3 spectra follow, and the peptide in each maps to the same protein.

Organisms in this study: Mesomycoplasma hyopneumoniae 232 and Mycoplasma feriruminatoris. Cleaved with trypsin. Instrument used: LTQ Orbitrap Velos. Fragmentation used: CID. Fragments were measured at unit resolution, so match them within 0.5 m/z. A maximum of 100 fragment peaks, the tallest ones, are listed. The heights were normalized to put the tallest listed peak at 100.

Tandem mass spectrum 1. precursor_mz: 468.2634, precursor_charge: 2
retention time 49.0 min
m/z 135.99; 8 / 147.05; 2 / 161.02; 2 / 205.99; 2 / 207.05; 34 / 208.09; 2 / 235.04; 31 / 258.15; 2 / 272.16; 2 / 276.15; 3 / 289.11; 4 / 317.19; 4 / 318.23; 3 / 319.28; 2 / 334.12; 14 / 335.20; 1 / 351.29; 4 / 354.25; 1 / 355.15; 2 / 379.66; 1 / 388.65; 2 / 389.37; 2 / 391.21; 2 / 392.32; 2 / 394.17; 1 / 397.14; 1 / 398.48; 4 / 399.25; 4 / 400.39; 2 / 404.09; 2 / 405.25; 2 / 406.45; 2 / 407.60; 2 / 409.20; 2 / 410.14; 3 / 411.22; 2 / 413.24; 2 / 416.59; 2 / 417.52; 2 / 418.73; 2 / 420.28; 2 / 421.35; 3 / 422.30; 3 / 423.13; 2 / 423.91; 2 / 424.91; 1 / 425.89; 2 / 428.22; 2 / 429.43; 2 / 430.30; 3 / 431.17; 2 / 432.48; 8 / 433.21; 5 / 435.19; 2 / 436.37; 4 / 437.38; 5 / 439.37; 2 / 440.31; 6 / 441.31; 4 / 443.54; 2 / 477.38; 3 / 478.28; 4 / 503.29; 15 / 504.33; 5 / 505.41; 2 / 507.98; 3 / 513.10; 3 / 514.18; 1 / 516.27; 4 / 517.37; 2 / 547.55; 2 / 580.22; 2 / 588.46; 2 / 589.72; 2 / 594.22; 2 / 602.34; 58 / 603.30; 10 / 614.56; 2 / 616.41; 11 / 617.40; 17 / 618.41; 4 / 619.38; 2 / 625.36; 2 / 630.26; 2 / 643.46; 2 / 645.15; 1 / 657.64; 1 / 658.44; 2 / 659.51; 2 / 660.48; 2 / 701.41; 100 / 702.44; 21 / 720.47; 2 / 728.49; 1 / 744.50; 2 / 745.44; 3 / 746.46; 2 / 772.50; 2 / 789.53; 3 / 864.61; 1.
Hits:
- AYVVNIEK (99%)
Fragment ions: 135.99 Y immonium; 207.05 a(2); 235.04 b(2); 276.15 y(2); 334.12 b(3); 389.37 y(3); 432.48 y(7)^2+; 433.21 b(4); 503.29 y(4); 504.33 y(4) M+1; 602.34 y(5); 603.30 y(5) M+1; 660.48 b(6); 701.41 y(6); 702.44 y(6) M+1; 789.53 b(7)

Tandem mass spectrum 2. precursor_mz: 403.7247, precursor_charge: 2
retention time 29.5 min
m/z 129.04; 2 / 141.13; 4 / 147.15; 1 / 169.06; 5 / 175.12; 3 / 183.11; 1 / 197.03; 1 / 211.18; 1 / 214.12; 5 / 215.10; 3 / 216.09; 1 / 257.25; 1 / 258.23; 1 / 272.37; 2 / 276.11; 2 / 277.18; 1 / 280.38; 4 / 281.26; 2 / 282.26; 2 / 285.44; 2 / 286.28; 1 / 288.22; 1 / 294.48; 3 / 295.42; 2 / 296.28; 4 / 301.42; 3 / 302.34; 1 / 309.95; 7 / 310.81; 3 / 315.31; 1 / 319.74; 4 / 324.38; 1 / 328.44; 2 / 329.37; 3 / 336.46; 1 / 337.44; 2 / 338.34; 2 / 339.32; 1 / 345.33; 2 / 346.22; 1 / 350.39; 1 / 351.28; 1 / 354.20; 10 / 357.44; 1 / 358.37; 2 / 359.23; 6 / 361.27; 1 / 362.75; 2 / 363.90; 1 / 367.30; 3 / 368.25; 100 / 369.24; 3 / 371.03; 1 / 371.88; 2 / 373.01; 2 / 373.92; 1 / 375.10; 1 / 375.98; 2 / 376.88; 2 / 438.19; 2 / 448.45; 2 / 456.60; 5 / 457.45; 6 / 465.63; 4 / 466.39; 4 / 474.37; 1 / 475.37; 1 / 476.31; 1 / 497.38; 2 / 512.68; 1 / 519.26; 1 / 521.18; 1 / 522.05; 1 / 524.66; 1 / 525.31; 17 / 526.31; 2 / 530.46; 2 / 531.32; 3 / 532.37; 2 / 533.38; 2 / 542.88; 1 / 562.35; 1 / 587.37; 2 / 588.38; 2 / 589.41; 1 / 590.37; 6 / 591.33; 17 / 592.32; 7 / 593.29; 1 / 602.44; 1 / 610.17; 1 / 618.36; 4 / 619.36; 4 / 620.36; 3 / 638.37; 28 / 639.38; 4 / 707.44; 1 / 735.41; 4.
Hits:
- APLSQYK (99%)
Fragment ions: 141.13 a(2); 169.06 b(2); 368.25 y(6)^2+; 369.24 b(4); 525.31 y(4); 526.31 y(4) M+1; 638.37 y(5); 639.38 y(5) M+1; 735.41 y(6)

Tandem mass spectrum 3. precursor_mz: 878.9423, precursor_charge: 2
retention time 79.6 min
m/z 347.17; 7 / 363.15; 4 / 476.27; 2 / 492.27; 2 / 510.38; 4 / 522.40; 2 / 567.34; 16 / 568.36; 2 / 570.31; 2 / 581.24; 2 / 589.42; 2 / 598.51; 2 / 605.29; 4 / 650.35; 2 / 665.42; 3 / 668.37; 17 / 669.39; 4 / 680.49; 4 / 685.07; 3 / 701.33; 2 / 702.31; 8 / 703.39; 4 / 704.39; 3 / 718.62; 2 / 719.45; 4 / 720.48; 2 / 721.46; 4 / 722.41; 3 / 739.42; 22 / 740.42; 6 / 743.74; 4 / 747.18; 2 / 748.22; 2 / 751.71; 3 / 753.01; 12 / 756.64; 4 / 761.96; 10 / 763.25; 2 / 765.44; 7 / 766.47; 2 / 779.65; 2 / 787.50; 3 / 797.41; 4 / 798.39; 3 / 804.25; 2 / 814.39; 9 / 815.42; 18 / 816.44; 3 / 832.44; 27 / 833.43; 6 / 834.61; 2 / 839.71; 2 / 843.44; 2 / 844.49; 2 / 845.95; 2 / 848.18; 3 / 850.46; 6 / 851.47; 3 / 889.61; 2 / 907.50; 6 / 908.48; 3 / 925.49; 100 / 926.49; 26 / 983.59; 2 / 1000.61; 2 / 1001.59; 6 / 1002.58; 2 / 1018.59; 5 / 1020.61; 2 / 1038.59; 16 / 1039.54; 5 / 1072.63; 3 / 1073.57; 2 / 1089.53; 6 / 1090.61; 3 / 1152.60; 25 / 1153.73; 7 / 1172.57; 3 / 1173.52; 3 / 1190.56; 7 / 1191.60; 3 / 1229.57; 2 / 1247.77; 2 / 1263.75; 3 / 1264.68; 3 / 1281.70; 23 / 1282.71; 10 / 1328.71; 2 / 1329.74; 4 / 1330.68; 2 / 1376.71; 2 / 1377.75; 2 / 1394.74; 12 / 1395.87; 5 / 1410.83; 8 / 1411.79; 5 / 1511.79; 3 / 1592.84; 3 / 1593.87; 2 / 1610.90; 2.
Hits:
- SFQIENLGEATGYTVK (99%)
Fragment ions: 347.17 y(3); 363.15 b(3); 476.27 b(4); 510.38 y(4); 567.34 y(5); 568.36 y(5) M+1; 605.29 b(5); 650.35 y(6)-H2O; 668.37 y(6); 669.39 y(6) M+1; 701.33 b(6)-H2O; 702.31 b(6)-NH3; 703.39 b(6)-NH3 M+1; 719.45 b(6); 720.48 b(6) M+1; 721.46 y(7)-H2O; 739.42 y(7); 740.42 y(7) M+1; 753.01 y(14)-H2O^2+; 761.96 y(14)^2+; 814.39 b(7)-H2O; 815.42 b(7)-NH3; 816.44 b(7)-NH3 M+1; 832.44 b(7); 833.43 b(7) M+1; 850.46 y(8)-H2O; 907.50 y(9)-H2O; 925.49 y(9); 926.49 y(9) M+1; 1018.59 b(9); 1020.61 y(10)-H2O; 1038.59 y(10); 1039.54 y(10) M+1; 1089.53 b(10); 1090.61 b(10) M+1; 1152.60 y(11); 1153.73 y(11) M+1; 1172.57 b(11)-H2O; 1190.56 b(11); 1191.60 b(11) M+1; 1229.57 b(12)-H2O; 1264.68 y(12)-NH3; 1281.70 y(12); 1282.71 y(12) M+1; 1376.71 y(13)-H2O; 1377.75 y(13)-NH3; 1394.74 y(13); 1395.87 y(13) M+1; 1511.79 b(14); 1592.84 b(15)-H2O; 1610.90 b(15)

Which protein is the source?
DUF1410 domain-containing protein (mhp447, Q600K8, Mesomycoplasma hyopneumoniae).